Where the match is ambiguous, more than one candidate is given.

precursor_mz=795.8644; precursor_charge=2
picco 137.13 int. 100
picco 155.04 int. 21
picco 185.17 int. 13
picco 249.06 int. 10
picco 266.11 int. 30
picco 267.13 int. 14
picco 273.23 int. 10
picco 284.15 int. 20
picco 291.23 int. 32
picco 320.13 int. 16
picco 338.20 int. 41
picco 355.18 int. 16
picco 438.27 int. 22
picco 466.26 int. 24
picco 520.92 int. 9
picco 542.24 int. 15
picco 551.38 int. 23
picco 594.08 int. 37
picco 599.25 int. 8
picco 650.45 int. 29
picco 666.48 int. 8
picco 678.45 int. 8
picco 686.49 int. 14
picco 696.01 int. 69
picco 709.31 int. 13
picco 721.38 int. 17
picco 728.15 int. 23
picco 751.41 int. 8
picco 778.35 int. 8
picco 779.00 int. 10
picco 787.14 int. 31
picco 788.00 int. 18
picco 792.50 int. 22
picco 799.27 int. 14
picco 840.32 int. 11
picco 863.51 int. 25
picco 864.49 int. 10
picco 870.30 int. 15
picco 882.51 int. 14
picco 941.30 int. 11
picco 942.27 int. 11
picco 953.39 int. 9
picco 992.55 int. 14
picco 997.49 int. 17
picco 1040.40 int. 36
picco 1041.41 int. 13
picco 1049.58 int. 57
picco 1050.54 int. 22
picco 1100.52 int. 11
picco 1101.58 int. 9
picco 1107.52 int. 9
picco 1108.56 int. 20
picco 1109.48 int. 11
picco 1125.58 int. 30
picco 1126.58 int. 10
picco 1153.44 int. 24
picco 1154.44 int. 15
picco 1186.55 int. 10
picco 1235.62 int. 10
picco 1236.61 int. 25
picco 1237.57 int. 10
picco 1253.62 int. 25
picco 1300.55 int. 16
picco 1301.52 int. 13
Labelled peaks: y1 (185.17); y2-H2O (266.11); y2 (284.15); b4 (542.24); y12++ (594.08); b5 (599.25); y6 (650.45); y7 (721.38); b6 (728.15); precursor-H2O++ (787.14); y8 (792.50); b7 (799.27); y9 (863.51); y9 iso1 (864.49); b8 (870.30); b9 (941.30); y10 (992.55); y11 (1049.58); y11 iso1 (1050.54); y12 (1186.55)
Best candidate: DC[+57.0215]EHGEAAAPAPTVR[+10.0083] (0.99)
Monoisotopic mass: 1589.7132 Da
Precursor error: +0.7 ppm
Bonds covered: 9 of 14
Protein match: RNA polymerase II elongation factor ELL (ELL, P55199)
Protein positions: 410-424
Taxon: Homo sapiens
Order not fixed by the main ion series: D1-E3, P10-T13

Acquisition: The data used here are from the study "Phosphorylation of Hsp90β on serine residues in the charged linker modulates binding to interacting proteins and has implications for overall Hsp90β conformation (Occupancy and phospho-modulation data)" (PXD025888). The sample material stems from Homo sapiens. Tandem mass spectra were obtained on Orbitrap Fusion. MS2 resolution: low (0.5 m/z tolerance).